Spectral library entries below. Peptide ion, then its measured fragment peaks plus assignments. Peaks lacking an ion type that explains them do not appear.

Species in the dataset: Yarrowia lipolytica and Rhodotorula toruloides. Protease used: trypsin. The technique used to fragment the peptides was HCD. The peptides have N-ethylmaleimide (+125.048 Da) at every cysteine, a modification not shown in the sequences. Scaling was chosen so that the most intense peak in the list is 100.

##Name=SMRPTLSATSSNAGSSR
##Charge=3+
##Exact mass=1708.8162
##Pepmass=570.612
#Mass	int [%]	label
175.119	33	y1
378.198	41	b7-H2O^2+
387.196	31	b7^2+
406.204	84	y4
473.242	66	b9^2+
477.242	79	y5
591.289	75	y6
678.316	95	y7
686.363	68	b6
765.344	99	y8
773.383	51	b7
844.430	100	b8
866.389	53	y9
945.479	48	b9
Match confidence: 99%

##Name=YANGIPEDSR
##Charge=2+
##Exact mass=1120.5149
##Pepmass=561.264
#Mass	int [%]	label
136.075	22	Imm-Y
172.072	4	NG internal
175.119	2	y1
207.113	15	a2
235.108	10	b2
243.109	2	ANG internal
262.151	17	y2
285.156	6	NGI internal
302.140	2	y5^2+
349.151	3	b3
356.193	2	ANGI internal
377.176	2	y3
406.172	11	b4
491.262	12	a5
502.230	3	b5-NH3
506.220	1	y4
519.257	4	b5
585.264	1	y5-H2O
586.247	2	y5-NH3
603.273	100	y5
716.357	4	y6
773.378	14	y7
870.397	3	y8-NH3
887.421	24	y8
941.435	1	y9-NH3
958.457	6	y9
Match confidence: 99%

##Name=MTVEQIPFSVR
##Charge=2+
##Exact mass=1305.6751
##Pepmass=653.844
#Mass	int [%]	label
173.128	3	TV-CO internal
175.119	4	y1
201.123	5	TV internal
205.100	9	a2
214.155	1	QI-CO internal
215.085	19	b2-H2O
229.118	6	VE internal
233.095	14	b2
240.098	2	EQ-H2O internal
242.150	1	QI internal
258.108	4	EQ internal
274.187	2	y2
303.174	2	y5^2+
314.153	20	b3-H2O
330.166	2	TVE internal
332.163	4	b3
353.182	2	EQI-H2O internal
357.177	10	VEQ internal
361.219	3	y3
371.193	1	EQI internal
433.212	2	a4
443.196	2	b4-H2O
458.225	3	TVEQ internal
461.207	7	b4
470.261	2	VEQI internal
479.755	1	y8-NH3^2+
508.287	3	y4
529.283	2	y9-NH3^2+
537.801	2	y9^2+
571.255	2	b5-H2O
589.266	8	b5
605.341	100	y5
644.839	2	precursor-H2O^2+
674.353	1	a6
684.338	4	b6-H2O
702.349	6	b6
718.424	26	y6
828.474	1	y7-H2O
829.457	3	y7-NH3
846.482	32	y7
957.512	3	y8-H2O
958.503	3	y8-NH3
975.524	43	y8
1074.591	24	y9
1175.638	6	y10
Match confidence: 99%

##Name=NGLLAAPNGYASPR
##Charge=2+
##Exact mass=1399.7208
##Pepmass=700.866
#Mass	int [%]	label
136.075	1	Imm-Y
144.076	4	a2
172.071	18	b2
175.118	2	y1
185.128	3	LA internal
255.145	2	y2-NH3
257.161	6	a3
267.145	4	b3-H2O
268.129	6	b3-NH3
269.125	2	PNG internal
272.171	3	y2
284.198	3	GLL internal
285.155	53	b3
298.213	2	LLA internal
353.217	1	LAAP internal
355.236	1	GLLA internal
359.206	2	y3
381.213	2	b4-NH3
398.240	9	b4
430.242	2	y4
431.215	5	y8^2+
441.282	4	a5
452.251	10	b5-NH3
466.732	2	y9^2+
469.277	6	b5
512.320	4	a6
522.305	2	b6-H2O
523.289	6	b6-NH3
540.311	2	b6
558.795	1	y11^2+
650.323	2	y6
691.860	2	precursor-H2O^2+
764.368	4	y7
844.396	2	y8-NH3
861.419	100	y8
932.456	49	y9
986.470	1	y10-NH3
1003.493	66	y10
1099.555	1	y11-NH3
1116.576	47	y11
Match confidence: 99%